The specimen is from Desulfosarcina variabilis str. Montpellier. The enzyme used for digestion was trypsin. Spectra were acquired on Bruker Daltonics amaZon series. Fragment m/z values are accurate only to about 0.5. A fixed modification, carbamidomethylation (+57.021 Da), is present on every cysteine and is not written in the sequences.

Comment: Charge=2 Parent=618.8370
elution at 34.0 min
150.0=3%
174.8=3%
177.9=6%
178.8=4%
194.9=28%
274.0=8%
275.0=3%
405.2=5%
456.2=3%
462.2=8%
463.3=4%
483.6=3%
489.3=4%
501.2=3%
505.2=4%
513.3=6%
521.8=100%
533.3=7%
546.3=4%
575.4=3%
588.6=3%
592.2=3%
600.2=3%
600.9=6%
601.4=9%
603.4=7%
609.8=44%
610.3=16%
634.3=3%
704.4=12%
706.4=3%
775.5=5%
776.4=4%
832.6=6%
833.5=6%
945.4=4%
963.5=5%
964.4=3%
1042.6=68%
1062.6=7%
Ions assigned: b3-H2O or y2 274.0; b4 405.2; b5 462.2; y4 489.3; y11^2+ 521.8; b6 533.3; y5 546.3; y6 603.4; precursor-H2O^2+ 609.8; b7 634.3; y7 704.4; y8 775.5; y9 832.6; b11 963.5; b11 13C 964.4; y11 1042.6; b12 1062.6
ID: GHPIGATGGSQVR
Match probability: 99%
Intensity explained: 70%; Cleavages seen: 9 of 12; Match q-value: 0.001; From protein: propanoyl-CoA C-acyltransferase (DSCO28_67860, A0A5K8A1T2); Position in protein: 336-348; Precursor neutral mass: 1235.659 Da; Stretches of unproven order: G1-H2, P3-I4, S10-Q11